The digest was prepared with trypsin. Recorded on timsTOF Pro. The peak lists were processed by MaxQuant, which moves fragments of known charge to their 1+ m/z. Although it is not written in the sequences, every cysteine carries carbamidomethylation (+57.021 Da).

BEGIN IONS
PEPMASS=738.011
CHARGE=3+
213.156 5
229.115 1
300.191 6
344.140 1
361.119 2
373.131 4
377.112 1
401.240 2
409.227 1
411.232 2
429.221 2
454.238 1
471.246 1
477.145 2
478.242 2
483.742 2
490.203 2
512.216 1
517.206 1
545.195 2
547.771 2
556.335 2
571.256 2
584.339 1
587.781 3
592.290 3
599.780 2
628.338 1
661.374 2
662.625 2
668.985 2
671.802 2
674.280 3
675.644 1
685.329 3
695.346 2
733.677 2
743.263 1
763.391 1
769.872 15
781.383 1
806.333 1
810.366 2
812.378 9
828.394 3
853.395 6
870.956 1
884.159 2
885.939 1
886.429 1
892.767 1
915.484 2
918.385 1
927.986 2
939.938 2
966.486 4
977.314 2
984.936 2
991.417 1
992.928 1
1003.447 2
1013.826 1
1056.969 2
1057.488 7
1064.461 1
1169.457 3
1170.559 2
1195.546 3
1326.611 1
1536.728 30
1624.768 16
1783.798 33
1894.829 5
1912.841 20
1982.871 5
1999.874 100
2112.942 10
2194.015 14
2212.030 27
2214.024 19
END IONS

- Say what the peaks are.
  y4 (592.290), y6 +FN (853.395), y7 +I (966.486), y7 2+ (483.742), y9 +ND (1195.546), y10 +M (1326.611), y12 +PL (1536.728), y13 2+ +S (812.378), y14 +C (1783.798), y15 +E (1912.841), y16 +S (1999.874), y17 +L (2112.942), y17 2+ (1056.969), b2 +VL (213.156), b3 +S (300.191), b8 (886.429), y15-H2O (1894.829), y16-NH3 (1982.871), y16-H2O 2+ (991.417), b4-H2O (411.232), b5-H2O (571.256), internal MND (361.119), internal SEC (377.112)

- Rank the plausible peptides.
  VLSECSPLMNDIFNKECR [0.99]

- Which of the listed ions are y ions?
  y4, y6, y7, y9, y10, y12, y13, y14, y15, y16 and y17.

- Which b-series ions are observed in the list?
  b2, b3 and b8.

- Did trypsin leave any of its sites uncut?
  The count is 1, after K15.